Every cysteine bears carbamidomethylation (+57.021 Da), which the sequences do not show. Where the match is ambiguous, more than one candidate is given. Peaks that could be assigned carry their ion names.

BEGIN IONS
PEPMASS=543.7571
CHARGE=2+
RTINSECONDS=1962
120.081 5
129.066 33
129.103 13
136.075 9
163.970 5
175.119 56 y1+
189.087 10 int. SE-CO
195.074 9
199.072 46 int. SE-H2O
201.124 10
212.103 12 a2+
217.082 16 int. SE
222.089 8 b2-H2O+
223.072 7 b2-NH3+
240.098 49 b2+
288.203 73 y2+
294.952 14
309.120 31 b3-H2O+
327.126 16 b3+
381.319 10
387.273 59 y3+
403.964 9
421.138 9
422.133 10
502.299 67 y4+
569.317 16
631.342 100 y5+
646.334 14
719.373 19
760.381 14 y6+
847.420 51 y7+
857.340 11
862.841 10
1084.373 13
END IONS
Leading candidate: [Gln->pyro-Glu]-QQSEEDVLR, 99%
Modifications: cyclisation to pyroglutamate on the N-terminus | Formula: C44H71N13O19 | Mass error: +0.7 ppm | Intensity explained: 74% | Protein: CUGBP Elav-like family member 5 (CELF5, Q8N6W0) | Organism: Homo sapiens

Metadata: The sample was obtained from Homo sapiens. The proteins were cleaved with trypsin. Fragmentation by HCD.